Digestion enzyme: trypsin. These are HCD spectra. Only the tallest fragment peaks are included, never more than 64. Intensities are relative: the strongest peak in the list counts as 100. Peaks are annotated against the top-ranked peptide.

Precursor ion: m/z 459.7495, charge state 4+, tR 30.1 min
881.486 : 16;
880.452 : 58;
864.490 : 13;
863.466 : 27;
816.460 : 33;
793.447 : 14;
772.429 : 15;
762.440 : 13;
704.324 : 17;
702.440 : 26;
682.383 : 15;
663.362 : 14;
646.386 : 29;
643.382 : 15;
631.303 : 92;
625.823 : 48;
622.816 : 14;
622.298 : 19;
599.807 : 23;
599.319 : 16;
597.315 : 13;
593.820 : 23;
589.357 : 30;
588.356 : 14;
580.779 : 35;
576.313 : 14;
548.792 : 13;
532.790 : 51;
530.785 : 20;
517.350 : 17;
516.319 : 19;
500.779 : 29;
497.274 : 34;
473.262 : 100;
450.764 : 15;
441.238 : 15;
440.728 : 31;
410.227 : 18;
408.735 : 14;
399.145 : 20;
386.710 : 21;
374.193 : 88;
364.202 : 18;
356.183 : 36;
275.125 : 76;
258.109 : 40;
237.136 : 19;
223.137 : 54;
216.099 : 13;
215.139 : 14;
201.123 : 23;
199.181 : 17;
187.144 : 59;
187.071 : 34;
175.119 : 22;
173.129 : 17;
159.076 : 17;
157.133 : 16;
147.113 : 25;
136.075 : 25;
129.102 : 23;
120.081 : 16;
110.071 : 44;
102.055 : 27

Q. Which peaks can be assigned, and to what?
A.
- y1 +K, 147.113
- y4 +TLR, 517.350
- y5 +E, 646.386
- y7 +SM(ox), 880.452
- y7++, 440.728
- y8++ +L, 497.274
- y9++ +A, 532.790
- y10++ +E, 597.315
- y11++ +G, 625.823
- b2 +HH, 275.125
- b3 +V, 374.193
- b4 +V, 473.262
- b4++, 237.136
- b7++ +LGE, 386.710
- y1-H2O, 129.102
- y7-CH4SO, 816.460
- y7-CH4SO++, 408.735
- y11-CH4SO++, 593.820
- y14-H2O++, 772.429
- b3-H2O, 356.183
- internal-GEA, 258.109
- E immonium, 102.055
- H immonium, 110.071

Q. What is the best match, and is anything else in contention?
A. HHVVLGEALSM(ox)ETLRK
Confidence: secure

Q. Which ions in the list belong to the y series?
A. y1, y4, y5, y7, y8, y9, y10 and y11.

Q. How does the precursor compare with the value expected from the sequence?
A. The calculated m/z equals 459.7504; accordingly, the error equals -1.9 ppm.